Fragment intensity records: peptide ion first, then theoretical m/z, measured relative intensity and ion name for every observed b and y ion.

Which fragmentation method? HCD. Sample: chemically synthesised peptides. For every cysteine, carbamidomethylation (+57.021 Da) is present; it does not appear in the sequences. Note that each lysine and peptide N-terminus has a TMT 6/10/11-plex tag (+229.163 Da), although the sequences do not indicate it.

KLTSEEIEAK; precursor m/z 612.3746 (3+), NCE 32
294.2177	7	b1 2+
350.7597	9	b2 2+
376.2757	24	y1
401.2836	24	b3 2+
444.7996	10	b4 2+
447.3128	43	y2
509.3209	35	b5 2+
573.8422	100	b6 2+
576.3555	52	y3
587.4281	3	b1
630.3842	44	b7 2+
689.4395	24	y4
694.9055	43	b8 2+
730.4241	13	b9 2+
818.4821	15	y5
947.5247	7	y6
1017.6345	4	b5
1034.5568	11	y7
1135.6044	6	y8
1146.6770	10	b6
1248.6885	5	y9
1259.7611	3	b7
1388.8037	3	b8
1459.8408	2	b9

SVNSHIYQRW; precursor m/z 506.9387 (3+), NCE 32
205.0972	6	y1
317.2022	3	b1
361.1983	4	y2
377.7059	38	b5 2+
416.2707	9	b2
434.2479	8	b6 2+
451.7352	9	y6 2+
489.2568	12	y3
495.2512	2	y7 2+
515.7796	5	b7 2+
530.3136	31	b3
579.8089	2	b8 2+
617.3456	78	b4
652.3202	100	y4
657.8594	2	b9 2+
754.4045	15	b5
765.4042	73	y5
902.4631	6	y6
989.4952	2	y7

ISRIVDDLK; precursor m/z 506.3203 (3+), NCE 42
293.6974	45	b3 2+
343.2543	41	b1
350.2394	6	b4 2+
376.2757	83	y1
399.7736	8	b5 2+
430.2863	14	b2
457.2870	78	b6 2+
489.3598	95	y2
514.8005	100	b7 2+
571.3425	10	b8 2+
586.3874	7	b3
587.8533	7	y8 2+
604.3867	54	y3
719.4137	43	y4
818.4821	16	y5
913.5668	3	b6
931.5662	8	y6
1028.5938	13	b7
1141.6779	4	b8

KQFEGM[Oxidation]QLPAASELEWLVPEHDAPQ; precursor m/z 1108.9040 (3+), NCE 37
147.0764	10	y1
244.1292	51	y2
294.2177	1	b1 2+
315.1663	10	y3
358.2470	5	b2 2+
431.7812	5	b3 2+
496.3025	26	b4 2+
524.8132	25	b5 2+
567.2521	23	y5
587.4281	16	b1
598.3309	37	b6 2+
662.3602	100	b7 2+
696.2947	1	y6
715.4867	8	b2
718.9022	69	b8 2+
767.4286	4	b9 2+
793.3475	56	y7
802.9471	16	b10 2+
838.4658	11	b11 2+
862.5551	5	b3
881.9818	5	b12 2+
892.4159	10	y8
946.5031	11	b13 2+
991.5977	11	b4
1003.0450	7	b14 2+
1005.5000	3	y9
1048.6191	7	b5
1067.5664	16	b15 2+
1160.6061	3	b16 2+
1191.5793	3	y10
1195.6545	4	b6
1320.6219	1	y11
1323.7131	7	b7
1436.7972	11	b8

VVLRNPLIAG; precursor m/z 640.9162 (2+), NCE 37
147.0764	6	y2
260.1605	3	y3
329.2386	21	b1
406.2712	33	b5 2+
428.3070	15	b2
454.7976	21	b6 2+
470.2973	3	y5
511.3396	100	b7 2+
541.3911	15	b3
567.8817	88	b8 2+
603.4002	39	b9 2+
697.4922	6	b4
740.4413	3	y7
811.5352	6	b5
853.5254	9	y8
952.5938	30	y9
1021.6720	15	b7
1134.7560	3	b8

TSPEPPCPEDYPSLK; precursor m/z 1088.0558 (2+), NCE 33
331.2179	23	b1
376.2757	31	y1
418.2499	48	b2
489.3598	10	y2
515.3027	2	b3
576.3918	3	y3
589.3187	1	y8 2+
644.3453	100	b4
669.3340	1	y9 2+
673.4446	59	y4
717.8605	3	y10 2+
741.3980	9	b5
766.3868	78	y11 2+
836.5079	58	y5
879.4345	5	y13 2+
922.9505	4	y14 2+
951.5349	8	y6
998.4814	13	b7
1177.6302	20	y8
1224.5768	2	b9
1337.6609	3	y9
1339.6038	15	b10
1434.7136	5	y10
1502.6671	4	b11
1531.7664	19	y11
1757.8617	1	y13